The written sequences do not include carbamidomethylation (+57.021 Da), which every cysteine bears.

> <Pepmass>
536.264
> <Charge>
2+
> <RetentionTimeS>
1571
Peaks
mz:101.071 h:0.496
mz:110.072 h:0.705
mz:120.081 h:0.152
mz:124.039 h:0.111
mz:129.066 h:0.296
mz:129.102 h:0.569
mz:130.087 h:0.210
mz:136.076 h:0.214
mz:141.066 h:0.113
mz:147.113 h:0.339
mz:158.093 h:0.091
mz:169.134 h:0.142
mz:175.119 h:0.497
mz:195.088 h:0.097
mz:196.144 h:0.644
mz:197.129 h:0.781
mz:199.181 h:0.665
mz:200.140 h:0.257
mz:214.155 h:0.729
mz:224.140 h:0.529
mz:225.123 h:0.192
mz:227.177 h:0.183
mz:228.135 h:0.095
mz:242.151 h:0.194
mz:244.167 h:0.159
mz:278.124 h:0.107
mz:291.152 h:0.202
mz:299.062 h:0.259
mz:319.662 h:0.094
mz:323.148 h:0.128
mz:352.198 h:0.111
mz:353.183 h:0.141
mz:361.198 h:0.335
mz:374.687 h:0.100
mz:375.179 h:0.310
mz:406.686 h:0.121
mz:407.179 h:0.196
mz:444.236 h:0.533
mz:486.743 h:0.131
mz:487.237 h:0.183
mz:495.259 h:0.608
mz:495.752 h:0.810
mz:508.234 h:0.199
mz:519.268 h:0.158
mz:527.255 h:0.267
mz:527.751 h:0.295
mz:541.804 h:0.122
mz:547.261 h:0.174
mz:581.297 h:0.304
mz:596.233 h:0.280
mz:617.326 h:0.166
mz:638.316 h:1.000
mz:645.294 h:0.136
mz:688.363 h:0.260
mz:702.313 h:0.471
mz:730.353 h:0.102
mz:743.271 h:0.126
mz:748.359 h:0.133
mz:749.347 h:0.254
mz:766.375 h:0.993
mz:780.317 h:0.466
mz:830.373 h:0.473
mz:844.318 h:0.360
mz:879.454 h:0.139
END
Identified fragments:
175.119  y1 +R
361.198  y2 +W
508.234  y3 +M[Oxidation]
645.294  y4 +H
323.148  y4 2+
702.313  y5 +G
830.373  y6 +Q
242.151  b2 +QL
158.093  y1-NH3
444.236  y3-CH4SO
581.297  y4-CH4SO
291.152  y4-CH4SO 2+
638.316  y5-CH4SO
766.375  y6-CH4SO
407.179  y6-NH3 2+
879.454  y7-CH4SO
224.140  b2-H2O
225.123  b2-NH3
352.198  b3-H2O
353.183  b3-NH3
547.261  b5-NH3
101.071  a1
214.155  a2
527.255  precursor-H2O 2+
527.751  precursor-NH3 2+
110.072  imm(H)
Rank 1: QLQGHM[Oxidation]WR, probability 99%
Calculated monoisotopic mass: 1070.5080 Da
Cleavages seen: 6 of 7
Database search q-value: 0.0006
Protein match: Enolase-phosphatase E1 (ENOPH1, Q9UHY7)
Location: 112-119
Species: Homo sapiens

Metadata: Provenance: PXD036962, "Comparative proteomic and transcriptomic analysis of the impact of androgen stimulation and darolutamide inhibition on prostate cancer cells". Origin (species): Homo sapiens. The sample: strain: VCaP; material: prostate cancer cell line. Peptides were generated by digestion with trypsin. Fragmentation: HCD; instrument: Q Exactive Plus.